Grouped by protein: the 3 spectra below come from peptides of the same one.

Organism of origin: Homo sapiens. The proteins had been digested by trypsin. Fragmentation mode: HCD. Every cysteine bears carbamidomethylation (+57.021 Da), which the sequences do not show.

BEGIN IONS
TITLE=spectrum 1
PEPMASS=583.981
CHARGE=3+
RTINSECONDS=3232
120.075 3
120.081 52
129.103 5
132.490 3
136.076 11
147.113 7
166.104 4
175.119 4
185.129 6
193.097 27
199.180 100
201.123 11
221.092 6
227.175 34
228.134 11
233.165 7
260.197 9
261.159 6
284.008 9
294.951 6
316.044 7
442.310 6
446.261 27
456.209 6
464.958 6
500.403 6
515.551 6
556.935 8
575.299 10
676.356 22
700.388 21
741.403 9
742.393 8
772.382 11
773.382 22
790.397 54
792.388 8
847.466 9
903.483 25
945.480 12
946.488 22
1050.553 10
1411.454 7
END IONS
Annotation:
| m/z | ion |
|---|---|
| 147.113 | y1 +K |
| 260.197 | y2 +L |
| 446.261 | y4 +GE |
| 575.299 | y5 +E |
| 676.356 | y6 +T |
| 790.397 | y7 +N |
| 903.483 | y8 +L |
| 1050.553 | y9 +F |
| 227.175 | b2 +LI |
| 700.388 | b7 |
| 847.466 | b8 +F |
| 129.103 | y1-H2O |
| 772.382 | y7-H2O |
| 773.382 | y7-NH3 |
| 199.180 | a2 |
| 201.123 | IS internal |
| 228.134 | LN internal |
| 233.165 | FL-CO internal |
| 261.159 | FL internal |
| 120.081 | imm(F) |
ID: LISGVTEFLNTEGELK - 99%

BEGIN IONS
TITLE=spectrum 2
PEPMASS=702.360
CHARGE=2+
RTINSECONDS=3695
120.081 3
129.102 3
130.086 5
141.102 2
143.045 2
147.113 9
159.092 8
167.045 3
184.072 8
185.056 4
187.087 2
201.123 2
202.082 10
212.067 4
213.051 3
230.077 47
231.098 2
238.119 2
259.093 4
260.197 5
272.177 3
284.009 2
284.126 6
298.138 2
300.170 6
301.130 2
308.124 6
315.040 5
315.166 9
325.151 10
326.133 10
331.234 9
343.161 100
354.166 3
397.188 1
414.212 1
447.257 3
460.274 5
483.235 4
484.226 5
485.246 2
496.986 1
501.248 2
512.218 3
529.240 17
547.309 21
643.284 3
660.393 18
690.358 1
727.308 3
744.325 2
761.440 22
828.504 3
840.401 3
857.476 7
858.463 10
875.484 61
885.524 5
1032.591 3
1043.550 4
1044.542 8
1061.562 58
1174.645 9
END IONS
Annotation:
| m/z | ion |
|---|---|
| 147.113 | y1 +K |
| 260.197 | y2 +L |
| 331.234 | y3 +A |
| 460.274 | y4 +E |
| 547.309 | y5 +S |
| 660.393 | y6 +L |
| 761.440 | y7 +T |
| 875.484 | y8 +N |
| 1061.562 | y9 +W |
| 1174.645 | y10 +L |
| 230.077 | b2 +ND |
| 343.161 | b3 +L |
| 529.240 | b4 +W |
| 643.284 | b5 +N |
| 744.325 | b6 +T |
| 129.102 | y1-H2O |
| 130.086 | y1-NH3 |
| 857.476 | y8-H2O |
| 858.463 | y8-NH3 |
| 1043.550 | y9-H2O |
| 1044.542 | y9-NH3 |
| 212.067 | b2-H2O |
| 213.051 | b2-NH3 |
| 325.151 | b3-H2O |
| 326.133 | b3-NH3 |
| 512.218 | b4-NH3 |
| 727.308 | b6-NH3 |
| 202.082 | a2 |
| 315.166 | a3 |
| 501.248 | a4 |
| 201.123 | LS internal |
| 272.177 | LW-CO internal |
| 300.170 | LW internal |
| 301.130 | WN internal |
| 414.212 | LWN internal |
| 159.092 | imm(W) |
ID: NDLWNTLSEALK - 99%

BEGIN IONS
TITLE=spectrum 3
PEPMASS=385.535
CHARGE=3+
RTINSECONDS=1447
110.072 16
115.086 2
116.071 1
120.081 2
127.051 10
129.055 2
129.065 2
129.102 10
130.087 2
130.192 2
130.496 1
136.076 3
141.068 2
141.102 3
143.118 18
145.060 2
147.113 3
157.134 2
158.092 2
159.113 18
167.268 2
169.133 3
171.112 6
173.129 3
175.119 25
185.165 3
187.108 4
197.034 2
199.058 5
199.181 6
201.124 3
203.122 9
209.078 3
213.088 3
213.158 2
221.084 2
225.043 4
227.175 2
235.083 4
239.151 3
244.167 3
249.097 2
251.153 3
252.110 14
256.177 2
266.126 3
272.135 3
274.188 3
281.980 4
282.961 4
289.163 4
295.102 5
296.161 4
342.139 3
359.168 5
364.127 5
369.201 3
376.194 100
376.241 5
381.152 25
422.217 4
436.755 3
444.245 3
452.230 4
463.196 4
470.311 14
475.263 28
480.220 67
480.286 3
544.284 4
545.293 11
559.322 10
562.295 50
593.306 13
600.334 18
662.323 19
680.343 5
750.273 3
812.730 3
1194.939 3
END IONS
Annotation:
| m/z | ion |
|---|---|
| 175.119 | y1 +R |
| 289.163 | y2 +N |
| 376.194 | y3 +S |
| 475.263 | y4 +V |
| 562.295 | y5 +S |
| 252.110 | b2 +NH |
| 381.152 | b3 +E |
| 480.220 | b4 +V |
| 593.306 | b5 +L |
| 680.343 | b6 +S |
| 158.092 | y1-NH3 |
| 272.135 | y2-NH3 |
| 359.168 | y3-NH3 |
| 544.284 | y5-H2O |
| 235.083 | b2-NH3 |
| 364.127 | b3-NH3 |
| 463.196 | b4-NH3 |
| 662.323 | b6-H2O |
| 159.113 | SV-CO internal |
| 173.129 | LS-CO internal |
| 187.108 | SV internal |
| 201.124 | LS internal |
| 110.072 | imm(H) |
ID: NHEVLSVSNR - 99%

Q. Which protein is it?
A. Thyrotropin-releasing hormone-degrading ectoenzyme (TRHDE, Q9UKU6).

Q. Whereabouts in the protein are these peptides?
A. NDLWNTLSEALK (610-621), NHEVLSVSNR (753-762), LISGVTEFLNTEGELK (1006-1021).

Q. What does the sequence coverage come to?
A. covered=38; length=1069 residues; coverage=4%